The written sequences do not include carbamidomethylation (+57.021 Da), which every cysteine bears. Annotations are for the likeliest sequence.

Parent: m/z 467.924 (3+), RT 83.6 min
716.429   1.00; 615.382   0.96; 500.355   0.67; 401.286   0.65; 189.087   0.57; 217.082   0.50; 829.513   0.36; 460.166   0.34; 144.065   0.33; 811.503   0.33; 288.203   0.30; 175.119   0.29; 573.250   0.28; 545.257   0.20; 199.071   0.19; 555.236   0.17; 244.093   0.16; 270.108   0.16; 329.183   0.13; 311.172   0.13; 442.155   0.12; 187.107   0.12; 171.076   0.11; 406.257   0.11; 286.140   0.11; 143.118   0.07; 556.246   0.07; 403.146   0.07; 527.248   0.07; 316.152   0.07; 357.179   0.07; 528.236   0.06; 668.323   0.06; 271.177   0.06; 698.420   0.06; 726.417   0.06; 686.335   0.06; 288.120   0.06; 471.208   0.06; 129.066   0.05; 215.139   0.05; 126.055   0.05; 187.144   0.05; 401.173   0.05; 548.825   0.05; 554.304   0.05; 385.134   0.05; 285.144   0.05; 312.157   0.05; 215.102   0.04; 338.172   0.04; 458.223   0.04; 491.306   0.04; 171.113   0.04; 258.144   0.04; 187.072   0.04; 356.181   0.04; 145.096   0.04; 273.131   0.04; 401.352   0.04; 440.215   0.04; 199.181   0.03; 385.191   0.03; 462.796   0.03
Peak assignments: 143.118 -> int. GI-28; 171.113 -> int. GI; 175.119 -> y1; 187.072 -> int. AD; 187.107 -> int. DV-28; 187.144 -> int. LT-28; 189.087 -> a2; 199.071 -> b2-18; 215.102 -> int. DV; 215.139 -> int. LT; 217.082 -> b2; 244.093 -> int. ADG; 270.108 -> b3-18; 271.177 -> y2-17; 286.140 -> int. DGI; 288.120 -> b3; 288.203 -> y2; 316.152 -> int. TDV; 357.179 -> int. ADGI; 385.134 -> b4-18; 401.286 -> y3; 403.146 -> b4; 406.257 -> y7-18^2; 442.155 -> b5-18; 460.166 -> b5; 462.796 -> y8-18^2; 491.306 -> y9-18^2; 500.355 -> y4; 545.257 -> a6; 548.825 -> y10-18^2; 555.236 -> b6-18; 573.250 -> b6; 615.382 -> y5; 668.323 -> b7-18; 686.335 -> b7; 698.420 -> y6-18; 716.429 -> y6; 811.503 -> y7-18; 829.513 -> y7
Plausible peptides:
  DTADGILTDVILR 99%
PTMs: none | Chemical formula: C60H104N16O22 | Share of listed intensity explained: 83% | Cleavages seen: 11 of 12 | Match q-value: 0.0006 | Observed mass: 1400.750 Da | Residues the ladder does not order: D1-T2

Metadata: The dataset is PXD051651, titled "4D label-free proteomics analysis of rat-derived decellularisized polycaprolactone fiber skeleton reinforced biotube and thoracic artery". The sample analysed here came from Rattus norvegicus. Recorded for this sample: material: decellularized polycaprolactone fiber reinforced biotube. The proteins were cleaved with trypsin. Peptides were fragmented with HCD and the spectra were recorded on Orbitrap Fusion.